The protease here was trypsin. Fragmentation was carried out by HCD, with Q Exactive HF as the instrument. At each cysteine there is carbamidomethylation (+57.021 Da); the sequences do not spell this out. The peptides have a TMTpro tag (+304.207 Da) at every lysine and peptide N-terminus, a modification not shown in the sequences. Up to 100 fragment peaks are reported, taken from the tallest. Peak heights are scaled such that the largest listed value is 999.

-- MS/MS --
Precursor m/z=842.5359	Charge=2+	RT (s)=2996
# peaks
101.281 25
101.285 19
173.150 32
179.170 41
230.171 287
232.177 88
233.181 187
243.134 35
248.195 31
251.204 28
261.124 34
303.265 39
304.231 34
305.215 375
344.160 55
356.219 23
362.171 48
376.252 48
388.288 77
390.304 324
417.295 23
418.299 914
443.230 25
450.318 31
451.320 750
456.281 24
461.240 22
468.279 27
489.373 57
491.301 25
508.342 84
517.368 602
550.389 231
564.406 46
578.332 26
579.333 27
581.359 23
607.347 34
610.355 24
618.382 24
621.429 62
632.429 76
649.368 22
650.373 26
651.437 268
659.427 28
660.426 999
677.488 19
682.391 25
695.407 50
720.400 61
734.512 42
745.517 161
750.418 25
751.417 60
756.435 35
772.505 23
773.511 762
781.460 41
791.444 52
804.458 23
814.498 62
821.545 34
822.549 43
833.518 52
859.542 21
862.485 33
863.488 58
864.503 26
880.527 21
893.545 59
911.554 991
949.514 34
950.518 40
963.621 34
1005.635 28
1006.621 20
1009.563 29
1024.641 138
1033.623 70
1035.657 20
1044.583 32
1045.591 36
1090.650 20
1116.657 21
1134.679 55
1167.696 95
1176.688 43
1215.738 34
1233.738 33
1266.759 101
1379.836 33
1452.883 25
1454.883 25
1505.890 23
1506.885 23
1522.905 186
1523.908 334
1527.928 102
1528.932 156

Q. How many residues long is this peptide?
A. 9 residues long.

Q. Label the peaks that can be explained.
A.
451.320: y1 +K
550.389: y2 +V
651.437: y3 +T
814.498: y4 +Y
911.554: y5 +P
456.281: y5^2+
1024.641: y6 +L
1167.696: y7 +E[Methyl]
1266.759: y8 +V
418.299: b1 +L
517.368: b2 +V
660.426: b3 +E[Methyl]
773.511: b4 +L
1033.623: b6 +PY
1134.679: b7 +T
1233.738: b8 +V
893.545: y5-18
1006.621: y6-18
1116.657: b7-18
1215.738: b8-18
390.304: a1
489.373: a2
632.429: a3
745.517: a4
1005.635: a6
243.134: int VE[Methyl]
261.124: int PY
344.160: int PYT-18
356.219: int VE[Methyl]L
362.171: int PYT
461.240: int PYTV
305.215: tag ion

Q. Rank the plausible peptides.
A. {"LVE[Methyl]LPYTVK": "90%"}

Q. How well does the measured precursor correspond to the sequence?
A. We calculate m/z 842.5307, so the error is +6.2 ppm.

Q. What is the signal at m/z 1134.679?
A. m/z 1134.679 represents b7, namely the first 7 residues (LVELPYT), charge 1+.

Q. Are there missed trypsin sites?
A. The peptide contains none.